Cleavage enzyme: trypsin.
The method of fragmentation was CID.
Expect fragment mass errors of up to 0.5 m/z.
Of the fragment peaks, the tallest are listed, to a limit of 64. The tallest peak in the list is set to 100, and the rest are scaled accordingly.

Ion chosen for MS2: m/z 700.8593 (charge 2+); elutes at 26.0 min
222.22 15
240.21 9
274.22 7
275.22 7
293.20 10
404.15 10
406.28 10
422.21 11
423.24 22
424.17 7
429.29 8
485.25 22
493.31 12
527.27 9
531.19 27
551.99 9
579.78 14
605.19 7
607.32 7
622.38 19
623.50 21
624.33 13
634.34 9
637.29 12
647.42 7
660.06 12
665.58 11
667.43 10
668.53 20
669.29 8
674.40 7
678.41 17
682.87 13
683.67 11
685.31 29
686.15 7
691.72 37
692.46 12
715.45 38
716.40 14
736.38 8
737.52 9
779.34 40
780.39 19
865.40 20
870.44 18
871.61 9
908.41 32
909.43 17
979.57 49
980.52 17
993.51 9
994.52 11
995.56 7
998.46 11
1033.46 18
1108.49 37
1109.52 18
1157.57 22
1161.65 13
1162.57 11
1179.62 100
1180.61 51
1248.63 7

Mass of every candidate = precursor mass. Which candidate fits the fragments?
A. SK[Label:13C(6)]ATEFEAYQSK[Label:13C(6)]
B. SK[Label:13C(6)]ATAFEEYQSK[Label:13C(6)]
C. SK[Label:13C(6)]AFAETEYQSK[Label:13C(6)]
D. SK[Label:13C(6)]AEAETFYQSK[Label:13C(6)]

Answer: D
The counts of b and y ions that match are 11 for A, 12 for B, 12 for C and 18 for D.

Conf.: 99%
Assigned peaks: b2 at 222.22, y2 at 240.21, b3-H2O at 275.22, b3 at 293.20, b4-H2O at 404.15, b4 at 422.21, b5 at 493.31, y4 at 531.19, b6-NH3 at 605.19, b6 at 622.38, y5 at 678.41, precursor-H2O++ at 691.72, y6 at 779.34, y6 M+1 at 780.39, b8 at 870.44, b8 M+1 at 871.61, y7 at 908.41, y7 M+1 at 909.43, y8 at 979.57, y8 M+1 at 980.52, b9 at 1033.46, y9 at 1108.49, y9 M+1 at 1109.52, b10 at 1161.65, b10 M+1 at 1162.57, y10 at 1179.62, y10 M+1 at 1180.61, b11 at 1248.63